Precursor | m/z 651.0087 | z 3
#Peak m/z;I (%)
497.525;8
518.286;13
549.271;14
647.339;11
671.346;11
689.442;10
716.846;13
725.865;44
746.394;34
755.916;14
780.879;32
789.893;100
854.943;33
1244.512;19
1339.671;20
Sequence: ELIQQELDHVVEELEK (0.80); alternatively ELIQHELDQVVEELEK (0.10)
Observed mass: 1950.004 Da
Identified fragments, taking the likeliest candidate: y13-NH3++ 789.893, y12-NH3++ 725.865, y6+ 746.394, y14++ 854.943, y11+ 1339.671, y9++ 549.271, y4+ 518.286

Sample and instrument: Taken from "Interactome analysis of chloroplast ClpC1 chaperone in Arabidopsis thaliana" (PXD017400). Organism of origin: Arabidopsis thaliana. Conditions of this sample: material: rosette leaf, StrepTactin affinity eluate. Enzymatic digestion was performed using trypsin. Data were collected on Q Exactive.